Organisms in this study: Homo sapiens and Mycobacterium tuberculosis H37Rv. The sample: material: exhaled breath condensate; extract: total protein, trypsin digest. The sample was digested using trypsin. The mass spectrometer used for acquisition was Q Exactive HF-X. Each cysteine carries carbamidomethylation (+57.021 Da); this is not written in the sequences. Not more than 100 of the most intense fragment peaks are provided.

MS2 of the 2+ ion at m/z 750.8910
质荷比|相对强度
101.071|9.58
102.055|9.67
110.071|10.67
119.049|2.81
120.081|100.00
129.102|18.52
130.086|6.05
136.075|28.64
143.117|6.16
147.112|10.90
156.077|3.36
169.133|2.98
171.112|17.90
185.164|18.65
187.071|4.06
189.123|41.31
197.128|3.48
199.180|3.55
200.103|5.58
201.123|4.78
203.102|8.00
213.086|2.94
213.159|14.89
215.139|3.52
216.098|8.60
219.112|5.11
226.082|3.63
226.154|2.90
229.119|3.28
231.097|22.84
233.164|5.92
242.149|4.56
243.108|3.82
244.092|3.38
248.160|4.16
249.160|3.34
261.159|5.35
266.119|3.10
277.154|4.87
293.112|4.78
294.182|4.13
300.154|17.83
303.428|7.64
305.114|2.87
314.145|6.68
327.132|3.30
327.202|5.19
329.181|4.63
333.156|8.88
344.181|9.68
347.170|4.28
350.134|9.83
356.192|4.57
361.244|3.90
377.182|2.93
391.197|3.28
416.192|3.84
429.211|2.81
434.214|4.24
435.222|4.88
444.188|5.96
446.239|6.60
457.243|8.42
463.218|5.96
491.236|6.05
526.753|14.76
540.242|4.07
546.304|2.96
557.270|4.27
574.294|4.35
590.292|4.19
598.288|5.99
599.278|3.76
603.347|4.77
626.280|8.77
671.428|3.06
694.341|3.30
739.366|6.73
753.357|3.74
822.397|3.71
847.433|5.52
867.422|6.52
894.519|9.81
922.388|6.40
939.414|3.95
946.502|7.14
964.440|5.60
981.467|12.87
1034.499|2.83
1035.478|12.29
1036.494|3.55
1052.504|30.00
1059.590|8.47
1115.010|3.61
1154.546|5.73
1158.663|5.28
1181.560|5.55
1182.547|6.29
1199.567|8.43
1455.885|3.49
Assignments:
189.123 → y2+ +VA
171.112 → b2+ +LG
300.154 → b3+ +E
463.218 → b4+ +Y
626.280 → b5+ +Y
739.366 → b6+ +L
867.422 → b7+ +Q
981.467 → b8+ +N
1052.504 → b9+ +A
1199.567 → b10+ +F
964.440 → b8-NH3+
1034.499 → b9-H2O+
1035.478 → b9-NH3+
1181.560 → b10-H2O+
1182.547 → b10-NH3+
143.117 → a2+
435.222 → a4+
598.288 → a5+
185.164 → internal-LV-CO
187.071 → internal-GE
213.159 → internal-LV
219.112 → internal-AF
233.164 → internal-FL-CO
242.149 → internal-LQ
243.108 → internal-QN
249.160 → internal-YL-CO
261.159 → internal-FL
277.154 → internal-YL
293.112 → internal-EY
314.145 → internal-QNA
327.132 → internal-YY
333.156 → internal-NAF
350.134 → internal-GEY
356.192 → internal-LQN
446.239 → internal-NAFL
101.071 → imm Q
102.055 → imm E
120.081 → imm F
136.075 → imm Y
Top candidate: LGEYYLQNAFLVA - 0.99
Modifications: none
Formula: C72H105N15O20
Mass error: +0.9 ppm
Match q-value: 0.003
Taxon: Homo sapiens
Order not fixed by the main ion series: L1-G2, V12-A13